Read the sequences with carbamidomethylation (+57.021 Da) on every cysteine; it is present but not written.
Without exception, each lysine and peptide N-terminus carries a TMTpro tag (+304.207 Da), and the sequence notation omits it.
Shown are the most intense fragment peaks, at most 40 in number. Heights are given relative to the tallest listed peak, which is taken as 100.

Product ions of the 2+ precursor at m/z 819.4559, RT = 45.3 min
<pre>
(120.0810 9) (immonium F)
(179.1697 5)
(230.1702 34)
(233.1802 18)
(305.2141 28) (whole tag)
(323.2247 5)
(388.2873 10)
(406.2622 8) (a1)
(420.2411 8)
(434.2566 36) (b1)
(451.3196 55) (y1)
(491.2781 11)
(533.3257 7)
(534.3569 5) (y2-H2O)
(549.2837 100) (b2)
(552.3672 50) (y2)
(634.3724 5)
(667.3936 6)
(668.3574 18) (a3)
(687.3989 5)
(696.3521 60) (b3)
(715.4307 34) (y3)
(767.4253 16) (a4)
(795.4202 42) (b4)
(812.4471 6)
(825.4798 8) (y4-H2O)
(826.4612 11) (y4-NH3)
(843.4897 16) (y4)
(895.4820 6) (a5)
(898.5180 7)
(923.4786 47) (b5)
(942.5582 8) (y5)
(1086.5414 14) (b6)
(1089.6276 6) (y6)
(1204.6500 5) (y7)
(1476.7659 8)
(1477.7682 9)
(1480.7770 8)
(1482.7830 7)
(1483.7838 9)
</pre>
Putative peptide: EDFVQYTK (high)
PTMs: only the fixed ones
Elemental formula: C63[13C]14H118N12[15N]4O22
Share of listed intensity explained: 78%
Cleavages seen: 7 of 7
Order taken from the database: none

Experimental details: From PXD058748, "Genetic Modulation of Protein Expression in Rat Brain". Source species: Rattus norvegicus. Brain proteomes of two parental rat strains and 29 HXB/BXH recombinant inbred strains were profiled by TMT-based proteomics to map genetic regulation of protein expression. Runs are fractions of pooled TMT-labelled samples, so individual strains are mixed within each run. Protease: trypsin. Measured on Orbitrap Fusion (HCD).